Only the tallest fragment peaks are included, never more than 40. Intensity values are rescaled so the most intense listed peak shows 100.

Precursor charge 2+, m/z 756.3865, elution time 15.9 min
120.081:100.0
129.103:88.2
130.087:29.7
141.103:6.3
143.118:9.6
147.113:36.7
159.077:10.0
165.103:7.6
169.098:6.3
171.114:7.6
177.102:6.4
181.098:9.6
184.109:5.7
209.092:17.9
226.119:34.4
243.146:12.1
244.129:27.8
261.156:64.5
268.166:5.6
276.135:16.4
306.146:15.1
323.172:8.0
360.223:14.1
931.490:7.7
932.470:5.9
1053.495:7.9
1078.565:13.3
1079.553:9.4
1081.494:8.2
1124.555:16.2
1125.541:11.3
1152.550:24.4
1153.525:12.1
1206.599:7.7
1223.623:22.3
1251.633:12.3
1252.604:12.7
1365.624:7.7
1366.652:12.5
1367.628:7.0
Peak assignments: 120.081 Imm-F | 129.103 y1-H2O | 130.087 y1-NH3 | 143.118 internal-AV-CO | 147.113 y1 | 159.077 b2 | 171.114 internal-AV | 243.146 y2-H2O | 244.129 y2-NH3 | 261.156 y2 | 276.135 internal-FQ | 306.146 b3 | 360.223 y3 | 931.490 y8 | 1078.565 y9 | 1081.494 b9 | 1124.555 a10 | 1152.550 b10 | 1206.599 y10 | 1223.623 a11 | 1251.633 b11
Proposed peptide: TGFQFDRTQAVNK
Probability: 99%
Molecular formula: C66H102N20O21
Calculated monoisotopic mass: 1510.7528 Da
Precursor error: +3.7 ppm
Organism: Nitrospira moscoviensis
Neutral mass: 1510.758 Da

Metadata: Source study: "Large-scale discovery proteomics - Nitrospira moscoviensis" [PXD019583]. The origin of the sample is Nitrospira moscoviensis. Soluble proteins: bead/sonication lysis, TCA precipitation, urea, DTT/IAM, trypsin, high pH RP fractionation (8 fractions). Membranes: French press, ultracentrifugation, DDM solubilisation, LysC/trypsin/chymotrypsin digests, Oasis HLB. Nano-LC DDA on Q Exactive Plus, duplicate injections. Recorded for this sample: strain: M-1; genome: NZ_CP011801.1; material: cells; medium: NOB mineral salts medium with nitrite; setting: membrane bioreactor, steady state; extract: membrane protein fraction (DDM solubilised). Enzymatic digestion was performed using trypsin.